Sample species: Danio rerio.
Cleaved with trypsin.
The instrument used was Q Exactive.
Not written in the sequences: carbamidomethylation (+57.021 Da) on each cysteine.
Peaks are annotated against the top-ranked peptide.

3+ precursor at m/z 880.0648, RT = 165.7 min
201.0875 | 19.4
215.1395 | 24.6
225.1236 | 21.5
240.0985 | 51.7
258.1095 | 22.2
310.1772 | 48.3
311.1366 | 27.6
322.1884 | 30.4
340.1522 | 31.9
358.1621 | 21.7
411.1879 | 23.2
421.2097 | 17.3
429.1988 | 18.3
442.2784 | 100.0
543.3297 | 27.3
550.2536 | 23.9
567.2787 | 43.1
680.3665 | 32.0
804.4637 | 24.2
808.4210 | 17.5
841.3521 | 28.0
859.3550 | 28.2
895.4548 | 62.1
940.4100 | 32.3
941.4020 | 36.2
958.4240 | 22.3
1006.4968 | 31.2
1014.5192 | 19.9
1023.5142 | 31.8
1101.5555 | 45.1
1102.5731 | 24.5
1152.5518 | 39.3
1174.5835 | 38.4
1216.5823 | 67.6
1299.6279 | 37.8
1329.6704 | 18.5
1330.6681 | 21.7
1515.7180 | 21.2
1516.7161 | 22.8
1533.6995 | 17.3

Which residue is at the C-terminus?
Lysine [K].

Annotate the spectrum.
201.0875: internal AE, 240.0985: b2-NH3, 258.1095: internal EQ, 310.1772: y2, 311.1366: b3-NH3, 421.2097: y3-H2O, 550.2536: y4-NH3, 567.2787: y4, 680.3665: y5, 808.4210: y6, 841.3521: b9-H2O, 859.3550: b9, 895.4548: y7, 940.4100: b10-H2O, 941.4020: b10-NH3, 958.4240: b10, 1006.4968: y8-NH3, 1023.5142: y8, 1152.5518: y9, 1299.6279: y10, 1533.6995: y12

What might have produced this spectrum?
1. QQAEGGSSNVFSM(+15.99)FEQSQIQEYK - 99%
Likely co-fragmented peptide: ELDALDSNDELTPLGR (2+, m/z 879.43): 358.1621: b3, 429.1988: b4, 442.2784: y4, 543.3297: y5, 1014.5192: y9, 1101.5555: y10, 1216.5823: y11, 1329.6704: y12